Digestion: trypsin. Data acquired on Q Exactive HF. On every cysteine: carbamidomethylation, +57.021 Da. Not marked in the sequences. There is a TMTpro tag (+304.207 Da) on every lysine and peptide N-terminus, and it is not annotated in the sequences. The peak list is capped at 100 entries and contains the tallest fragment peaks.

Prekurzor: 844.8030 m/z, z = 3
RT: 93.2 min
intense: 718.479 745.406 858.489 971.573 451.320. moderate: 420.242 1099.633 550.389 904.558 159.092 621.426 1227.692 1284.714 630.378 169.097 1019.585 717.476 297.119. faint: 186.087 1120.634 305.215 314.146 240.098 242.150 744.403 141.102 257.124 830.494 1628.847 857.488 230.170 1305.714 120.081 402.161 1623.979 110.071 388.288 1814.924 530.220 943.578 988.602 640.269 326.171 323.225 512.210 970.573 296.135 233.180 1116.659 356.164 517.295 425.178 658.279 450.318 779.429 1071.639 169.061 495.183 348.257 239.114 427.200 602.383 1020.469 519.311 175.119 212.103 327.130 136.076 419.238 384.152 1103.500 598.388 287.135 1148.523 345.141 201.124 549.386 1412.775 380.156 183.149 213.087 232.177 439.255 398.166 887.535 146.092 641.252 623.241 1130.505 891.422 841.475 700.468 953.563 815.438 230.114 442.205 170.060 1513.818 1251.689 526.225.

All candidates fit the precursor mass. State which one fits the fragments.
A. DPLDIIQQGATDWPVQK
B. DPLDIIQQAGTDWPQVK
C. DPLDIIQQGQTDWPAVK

C fits best. Matched b and y ion counts: 11 for A, 11 for B and 21 for C.

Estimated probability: 0.99
Peak annotations: {"718.479": "y4", "745.406": "b4", "858.489": "b5", "971.573": "b6", "451.320": "y1", "420.242": "b1", "1099.633": "b7", "550.389": "y2", "904.558": "y5", "159.092": "Imm-W", "621.426": "y3", "1227.692": "b8", "1284.714": "b9", "630.378": "b3", "169.097": "internal PA", "1019.585": "y6", "186.087": "internal QG", "1120.634": "y7", "305.215": "tag ion", "314.146": "internal QQG", "242.150": "internal IQ", "141.102": "internal PA-CO", "257.124": "internal QQ", "830.494": "a5", "1628.847": "b12", "1305.714": "y9", "402.161": "internal GQTD", "1814.924": "b13", "943.578": "a6", "326.171": "internal PLD", "517.295": "b2", "1071.639": "a7", "602.383": "a3", "212.103": "internal QT-H2O", "327.130": "internal QTD-H2O", "287.135": "internal GQT", "345.141": "internal QTD", "1412.775": "b10", "439.255": "internal PLDI", "887.535": "y5-NH3", "700.468": "y4-H2O", "953.563": "b6-H2O", "230.114": "internal QT", "442.205": "internal QQGQ", "1513.818": "b11"}